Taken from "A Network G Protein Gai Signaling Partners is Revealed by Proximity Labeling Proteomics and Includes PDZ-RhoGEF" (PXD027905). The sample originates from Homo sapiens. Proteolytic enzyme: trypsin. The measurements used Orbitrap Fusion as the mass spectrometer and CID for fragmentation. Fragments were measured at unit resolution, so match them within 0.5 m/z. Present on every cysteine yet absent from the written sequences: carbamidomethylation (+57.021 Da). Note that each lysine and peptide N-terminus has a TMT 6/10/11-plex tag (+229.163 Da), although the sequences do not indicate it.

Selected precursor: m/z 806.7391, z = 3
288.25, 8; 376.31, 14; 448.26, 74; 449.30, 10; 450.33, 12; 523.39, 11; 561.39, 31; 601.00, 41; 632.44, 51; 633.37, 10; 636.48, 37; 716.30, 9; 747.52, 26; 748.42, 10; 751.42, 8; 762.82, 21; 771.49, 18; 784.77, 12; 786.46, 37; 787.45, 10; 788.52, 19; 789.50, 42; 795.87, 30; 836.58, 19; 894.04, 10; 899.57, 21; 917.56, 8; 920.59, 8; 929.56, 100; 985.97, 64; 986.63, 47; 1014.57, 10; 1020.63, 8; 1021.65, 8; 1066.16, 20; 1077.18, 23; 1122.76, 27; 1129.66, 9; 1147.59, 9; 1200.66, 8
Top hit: SLQEVLDDAADDIGDALCIR
Assignment confidence: near certain
Molecular formula: C98[13C]4H169N26[15N]O38S; Error: +0.3 ppm; Cleavages seen: 13 of 19; From protein: Probable E3 ubiquitin-protein ligase HERC6 (HERC6, Q8IVU3); Neutral mass: 2417.195 Da; Order taken from the database: S1-V5, I13-G14
Ions assigned: y_2 288.25, y_3 448.26, y_3 isotope 449.30, b_6++ or y_8-H2O++ 450.33, y_4 561.39, b_9++ or y_11-H2O++ 601.00, y_5 632.44, y_5 isotope 633.37, b_10++ 636.48, y_6 747.52, y_6 isotope 748.42, b_5 786.46, b_14++ 836.58, b_15++ 894.04, b_6 899.57, y_8 917.56, b_16-H2O++ 920.59, b_16++ 929.56, b_17++ 985.97, b_7 1014.57, b_18++ 1066.16, b_19++ 1122.76, b_8 1129.66, y_10 1147.59, b_9 1200.66